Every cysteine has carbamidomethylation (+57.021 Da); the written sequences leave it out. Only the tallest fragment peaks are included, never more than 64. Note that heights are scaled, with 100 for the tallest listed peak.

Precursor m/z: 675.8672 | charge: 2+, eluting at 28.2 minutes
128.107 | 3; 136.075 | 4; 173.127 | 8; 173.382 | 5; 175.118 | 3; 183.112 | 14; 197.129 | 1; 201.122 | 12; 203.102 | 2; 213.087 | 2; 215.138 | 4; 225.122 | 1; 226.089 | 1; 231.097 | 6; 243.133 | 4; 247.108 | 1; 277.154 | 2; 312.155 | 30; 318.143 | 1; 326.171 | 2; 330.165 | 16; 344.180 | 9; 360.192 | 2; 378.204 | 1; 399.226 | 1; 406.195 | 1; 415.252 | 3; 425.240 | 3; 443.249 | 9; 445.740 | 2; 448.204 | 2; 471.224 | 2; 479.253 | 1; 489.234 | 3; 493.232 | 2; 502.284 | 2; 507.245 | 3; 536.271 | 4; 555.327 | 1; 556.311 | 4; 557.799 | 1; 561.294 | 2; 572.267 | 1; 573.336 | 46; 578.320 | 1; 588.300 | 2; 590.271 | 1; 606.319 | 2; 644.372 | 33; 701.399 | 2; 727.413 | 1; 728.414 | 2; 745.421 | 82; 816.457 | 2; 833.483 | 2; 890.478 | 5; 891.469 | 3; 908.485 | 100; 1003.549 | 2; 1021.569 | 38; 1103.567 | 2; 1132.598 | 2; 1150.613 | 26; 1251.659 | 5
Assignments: 175.12: y1; 573.34: y5; 644.37: y6; 745.42: y7; 908.49: y8; 1021.57: y9; 1150.61: y10; 1251.66: y11; 201.12: b2; 330.17: b3; 443.25: b4; 606.32: b5; 555.33: y5-H2O; 556.31: y5-NH3; 727.41: y7-H2O; 890.48: y8-H2O; 445.74: y8-H2O++; 1003.55: y9-H2O; 502.28: y9-H2O++; 1132.60: y10-H2O; 183.11: b2-H2O; 312.16: b3-H2O; 425.24: b4-H2O; 588.30: b5-H2O; 173.13: a2; 578.32: a5; 203.10: int TQ(+0.98)-CO; 213.09: int TQ(+0.98)-H2O; 215.14: int Q(+0.98)L-CO; 231.10: int TQ(+0.98); 243.13: int Q(+0.98)L; 277.15: int LY; 326.17: int TQ(+0.98)L-H2O; 344.18: int TQ(+0.98)L; 360.19: int LYT-H2O; 378.20: int LYT; 399.23: int PTSI; 406.20: int Q(+0.98)LY; 507.25: int TQ(+0.98)LY; 136.08: Imm-Y
Potential peptides:
1. VTQ(+0.98)LYTAPTSIR	99%
PTMs: deamidation on Q3
Precursor mass error: +0.6 ppm
Share of listed intensity explained: 91%
Observed mass: 1349.720 Da
Residues the ladder does not order: P8-I11

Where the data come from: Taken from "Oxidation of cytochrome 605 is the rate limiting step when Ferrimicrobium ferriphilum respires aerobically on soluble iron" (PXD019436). Sample species: Ferrimicrobium acidiphilum DSM 19497. Recorded for this sample: strain: DSM 19497; material: cells. Digested with trypsin. Instrument and fragmentation method: Orbitrap Fusion, HCD.